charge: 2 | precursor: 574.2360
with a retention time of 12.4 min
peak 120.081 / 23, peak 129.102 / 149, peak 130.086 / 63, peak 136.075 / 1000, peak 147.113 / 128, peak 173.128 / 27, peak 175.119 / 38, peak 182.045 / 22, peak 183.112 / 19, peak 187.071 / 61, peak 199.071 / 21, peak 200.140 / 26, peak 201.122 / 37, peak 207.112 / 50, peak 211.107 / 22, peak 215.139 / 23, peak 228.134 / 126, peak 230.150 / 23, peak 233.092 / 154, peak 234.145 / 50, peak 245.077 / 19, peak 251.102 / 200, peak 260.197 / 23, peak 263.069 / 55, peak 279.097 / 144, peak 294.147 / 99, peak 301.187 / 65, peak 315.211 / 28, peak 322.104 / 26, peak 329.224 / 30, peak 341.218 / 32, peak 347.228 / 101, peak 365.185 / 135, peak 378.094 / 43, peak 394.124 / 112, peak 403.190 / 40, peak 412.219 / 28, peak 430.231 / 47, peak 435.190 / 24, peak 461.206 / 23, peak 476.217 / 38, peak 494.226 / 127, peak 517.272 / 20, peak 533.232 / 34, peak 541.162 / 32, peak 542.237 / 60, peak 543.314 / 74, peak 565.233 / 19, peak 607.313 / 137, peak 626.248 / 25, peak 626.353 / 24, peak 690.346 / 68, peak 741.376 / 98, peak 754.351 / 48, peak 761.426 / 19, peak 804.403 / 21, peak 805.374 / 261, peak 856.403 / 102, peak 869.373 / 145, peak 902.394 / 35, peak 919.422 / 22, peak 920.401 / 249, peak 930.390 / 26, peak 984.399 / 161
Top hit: YDDM(ox)LEAM(ox)K - 0.99
Modified residues: oxidation on M4 and oxidation on M8
Molecular formula: C47H74N10O19S2
Calculated monoisotopic mass: 1146.4573 Da
Precursor mass error: +0.1 ppm
Explained intensity: 73%
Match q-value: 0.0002
Protein: 14-3-3 protein beta/alpha (YWHAB, A0A2B4S5S0)
Residues: 740-748
Measured neutral mass: 1146.457 Da
Stretches of unproven order: none
Explained peaks:
peak 120.081 / 23 <none>, peak 129.102 / 149 <y1-H2O>, peak 130.086 / 63 <y1-NH3>, peak 136.075 / 1000 <Y immonium>, peak 147.113 / 128 <y1>, peak 173.128 / 27 <none>, peak 175.119 / 38 <none>, peak 182.045 / 22 <none>, peak 183.112 / 19 <none>, peak 187.071 / 61 <none>, peak 199.071 / 21 <none>, peak 200.140 / 26 <none>, peak 201.122 / 37 <none>, peak 207.112 / 50 <none>, peak 211.107 / 22 <none>, peak 215.139 / 23 <none>, peak 228.134 / 126 <none>, peak 230.150 / 23 <y2-CH4SO>, peak 233.092 / 154 <none>, peak 234.145 / 50 <none>, peak 245.077 / 19 <none>, peak 251.102 / 200 <a2>, peak 260.197 / 23 <none>, peak 263.069 / 55 <internal-DM(ox)>, peak 279.097 / 144 <b2>, peak 294.147 / 99 <y2>, peak 301.187 / 65 <y3-CH4SO>, peak 315.211 / 28 <none>, peak 322.104 / 26 <none>, peak 329.224 / 30 <none>, peak 341.218 / 32 <none>, peak 347.228 / 101 <none>, peak 365.185 / 135 <y3>, peak 378.094 / 43 <internal-DDM(ox)>, peak 394.124 / 112 <b3>, peak 403.190 / 40 <y7-CH4SO 2+>, peak 412.219 / 28 <none>, peak 430.231 / 47 <y4-CH4SO>, peak 435.190 / 24 <y7 2+>, peak 461.206 / 23 <internal-M(ox)LEA>, peak 476.217 / 38 <y4-H2O>, peak 494.226 / 127 <y4>, peak 517.272 / 20 <none>, peak 533.232 / 34 <none>, peak 541.162 / 32 <b4>, peak 542.237 / 60 <prec-CH4SO 2+>, peak 543.314 / 74 <y5-CH4SO>, peak 565.233 / 19 <prec-H2O 2+>, peak 607.313 / 137 <y5>, peak 626.248 / 25 <none>, peak 626.353 / 24 <none>, peak 690.346 / 68 <y6-CH4SO>, peak 741.376 / 98 <none>, peak 754.351 / 48 <y6>, peak 761.426 / 19 <none>, peak 804.403 / 21 <none>, peak 805.374 / 261 <y7-CH4SO>, peak 856.403 / 102 <none>, peak 869.373 / 145 <y7>, peak 902.394 / 35 <none>, peak 919.422 / 22 <none>, peak 920.401 / 249 <y8-CH4SO>, peak 930.390 / 26 <none>, peak 984.399 / 161 <y8>

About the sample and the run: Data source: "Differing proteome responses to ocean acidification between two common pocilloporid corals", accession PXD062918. Taxonomy: Stylophora pistillata. Sample conditions: material: whole body tissue; treatment: seawater pCO2 ~480 ppm (control); time: 62 days; medium: seawater at 28 C; method: Q Exactive HF, label-free. Proteolysis: trypsin. Fragmentation type: HCD.